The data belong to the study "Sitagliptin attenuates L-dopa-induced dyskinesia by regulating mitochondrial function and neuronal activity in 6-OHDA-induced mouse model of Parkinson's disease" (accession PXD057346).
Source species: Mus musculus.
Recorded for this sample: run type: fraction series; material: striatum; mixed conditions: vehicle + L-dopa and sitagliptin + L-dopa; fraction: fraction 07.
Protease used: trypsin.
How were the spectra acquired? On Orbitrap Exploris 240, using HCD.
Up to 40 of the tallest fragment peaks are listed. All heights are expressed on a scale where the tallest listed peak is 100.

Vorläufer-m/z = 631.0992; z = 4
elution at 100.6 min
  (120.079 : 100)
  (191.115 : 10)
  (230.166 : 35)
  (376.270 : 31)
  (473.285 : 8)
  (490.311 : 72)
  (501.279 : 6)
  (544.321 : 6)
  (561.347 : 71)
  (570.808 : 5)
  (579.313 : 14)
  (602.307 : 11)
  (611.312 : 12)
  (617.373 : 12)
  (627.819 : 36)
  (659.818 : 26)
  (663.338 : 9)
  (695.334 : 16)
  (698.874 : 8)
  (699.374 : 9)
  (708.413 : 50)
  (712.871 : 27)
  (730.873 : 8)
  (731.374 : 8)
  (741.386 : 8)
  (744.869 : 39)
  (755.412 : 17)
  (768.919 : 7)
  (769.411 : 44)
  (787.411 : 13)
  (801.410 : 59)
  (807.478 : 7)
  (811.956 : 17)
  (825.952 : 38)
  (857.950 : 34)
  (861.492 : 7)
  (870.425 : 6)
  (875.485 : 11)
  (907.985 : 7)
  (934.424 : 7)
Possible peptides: {"[+229.1629]-M[+15.9949]LAEDELRDAVLLVFANK[+229.1629]": 0.99}
Mods: a TMT 6/10/11-plex tag on the N-terminus, oxidation on M1 and a TMT 6/10/11-plex tag on K18; Theoretical neutral mass: 2520.4027 Da; Explained intensity: 64%; Cleavages seen: 11 of 17; Measured neutral mass: 2520.368 Da; Stretches of unproven order: M1-E6, L7-R8
What each peak is:
* 120.079 = imm F
* 490.311 = y2
* 561.347 = y3
* 801.410 = b12++
* 708.413 = y4
* 744.869 = b11++
* 230.166 = intact tag
* 857.950 = b13++
* 376.270 = y1
* 659.818 = b9++
* 695.334 = b10++
* 602.307 = b8++
* 741.386 = b5-CH4SO
* 473.285 = y2-NH3
* 934.424 = b6
* 807.478 = y5
* 544.321 = y3-NH3
* 870.425 = b6-CH4SO